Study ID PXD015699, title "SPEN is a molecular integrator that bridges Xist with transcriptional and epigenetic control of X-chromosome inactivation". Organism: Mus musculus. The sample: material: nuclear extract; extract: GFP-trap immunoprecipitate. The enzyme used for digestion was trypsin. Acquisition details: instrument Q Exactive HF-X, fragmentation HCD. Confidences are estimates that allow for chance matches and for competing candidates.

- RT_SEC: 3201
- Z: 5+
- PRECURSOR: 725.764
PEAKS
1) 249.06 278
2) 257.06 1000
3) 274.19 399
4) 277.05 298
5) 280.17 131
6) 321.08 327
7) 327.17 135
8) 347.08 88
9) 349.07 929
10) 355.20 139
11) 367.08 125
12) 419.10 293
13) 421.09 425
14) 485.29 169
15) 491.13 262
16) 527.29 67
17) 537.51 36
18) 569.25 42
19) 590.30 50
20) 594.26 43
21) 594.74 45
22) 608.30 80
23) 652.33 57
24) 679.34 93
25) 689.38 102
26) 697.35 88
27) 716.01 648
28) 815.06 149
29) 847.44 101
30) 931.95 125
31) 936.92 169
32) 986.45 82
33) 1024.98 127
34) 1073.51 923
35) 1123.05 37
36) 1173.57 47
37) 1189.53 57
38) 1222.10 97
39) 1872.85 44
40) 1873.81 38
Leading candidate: TLSALPQTPTTAPTVPGEGSADTEDRKPTASGTDVR [60%]
Precursor neutral mass: 3623.784 Da
Fragment annotation:
- 274.19: y2
- 327.17: int. PQT
- 355.20: b4-18
- 716.01: y21^3+
- 815.06: y24^3+
- 931.95: y18^2+
- 1024.98: y20^2+
- 1073.51: y21^2+
- 1123.05: y22^2+
- 1173.57: y23^2+
- 1222.10: y24^2+